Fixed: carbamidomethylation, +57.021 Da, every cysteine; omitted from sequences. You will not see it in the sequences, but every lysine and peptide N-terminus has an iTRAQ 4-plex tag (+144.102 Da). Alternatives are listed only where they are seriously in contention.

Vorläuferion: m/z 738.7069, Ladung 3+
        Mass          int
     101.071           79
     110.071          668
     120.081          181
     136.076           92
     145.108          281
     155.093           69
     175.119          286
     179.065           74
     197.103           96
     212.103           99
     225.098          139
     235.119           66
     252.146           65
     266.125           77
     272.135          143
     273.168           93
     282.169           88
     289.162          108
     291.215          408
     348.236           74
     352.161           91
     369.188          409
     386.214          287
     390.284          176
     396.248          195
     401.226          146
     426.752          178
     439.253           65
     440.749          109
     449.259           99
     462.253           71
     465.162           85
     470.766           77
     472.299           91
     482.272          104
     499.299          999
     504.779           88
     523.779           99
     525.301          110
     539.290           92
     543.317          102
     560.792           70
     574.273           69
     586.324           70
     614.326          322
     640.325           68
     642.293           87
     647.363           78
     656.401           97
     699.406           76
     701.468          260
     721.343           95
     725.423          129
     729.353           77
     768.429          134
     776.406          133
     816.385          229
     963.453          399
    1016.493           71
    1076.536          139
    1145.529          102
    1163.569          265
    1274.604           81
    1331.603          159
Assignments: {"175.119": "y1", "289.162": "y2", "386.214": "y3", "499.299": "y4", "614.326": "y5", "729.353": "y6", "816.385": "y7", "963.453": "y8", "1076.536": "y9", "1163.569": "y10", "282.169": "b1", "439.253": "b2", "586.324": "b3", "699.406": "b4", "462.253": "b6^2+", "272.135": "y2-NH3", "369.188": "y3-NH3", "482.272": "y4-NH3", "1274.604": "y11-NH3", "768.429": "b5-H2O", "560.792": "b8-H2O^2+", "197.103": "SH-CO internal", "212.103": "PN internal", "225.098": "SH internal", "266.125": "HQ internal", "465.162": "FSDD internal", "101.071": "immonium Q", "110.071": "immonium H", "120.081": "immonium F", "145.108": "intact tag"}
Best hit: HR[Deamidated]FLSHQSIFSDDLPNR
Confidence: 90%
Mods: citrullination on R2 | Calculated monoisotopic mass: 2213.1099 Da | Mass error: -5.0 ppm | Intensity explained: 61% | Cleavages seen: 15 of 16 | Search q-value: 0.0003 | From protein: Flavin-containing monooxygenase (Gm4846, B2RWH8) | Stretches of unproven order: S5-H6

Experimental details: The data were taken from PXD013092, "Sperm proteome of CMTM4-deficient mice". Material from Mus musculus was analysed. Experimental condition: material: sperm; itraq mix: Cmtm4 knockout and wild type. Peptides were generated by digestion with trypsin. The data come from Q Exactive.